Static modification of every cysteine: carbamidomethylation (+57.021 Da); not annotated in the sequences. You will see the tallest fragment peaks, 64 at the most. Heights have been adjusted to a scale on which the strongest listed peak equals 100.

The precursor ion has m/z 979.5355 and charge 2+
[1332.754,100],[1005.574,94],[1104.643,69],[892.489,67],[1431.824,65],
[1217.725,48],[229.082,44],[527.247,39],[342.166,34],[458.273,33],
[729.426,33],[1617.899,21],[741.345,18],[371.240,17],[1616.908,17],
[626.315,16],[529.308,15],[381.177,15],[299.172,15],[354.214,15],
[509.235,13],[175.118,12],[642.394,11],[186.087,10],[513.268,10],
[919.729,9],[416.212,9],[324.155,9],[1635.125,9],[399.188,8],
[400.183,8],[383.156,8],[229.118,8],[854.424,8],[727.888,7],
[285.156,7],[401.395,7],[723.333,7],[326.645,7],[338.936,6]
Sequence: (+42.01)-ADLGQVDLVIYSLASPVR
Estimated confidence: moderate
Other possibilities: none found
Interpreted peaks:
y1: 175.118
y3: 371.240
y4: 458.273
y5: 529.308
y6: 642.394
y7: 729.426
y8: 892.489
y9: 1005.574
y10: 1104.643
y11: 1217.725
y12: 1332.754
y13: 1431.824
y15: 1616.908
b2: 229.082
b3: 342.166
b4: 399.188
b5: 527.247
b6: 626.315
b7: 741.345
b8: 854.424
y3-17: 354.214
b3-18: 324.155
b4-18: 381.177
b5-18: 509.235
b7-18: 723.333
int(GQ): 186.087
int(DL): 229.118
int(GQV): 285.156
int(LGQ): 299.172
int(GQVD): 400.183
y15+i: 1617.899

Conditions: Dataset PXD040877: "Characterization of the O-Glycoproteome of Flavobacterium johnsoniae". Organism(s): Flavobacterium johnsoniae UW101. Recorded for this sample: strain: UW101; extract: SDS-PAGE gel bands, trypsin digest. The digesting enzyme was trypsin. MS used: Orbitrap Fusion Lumos.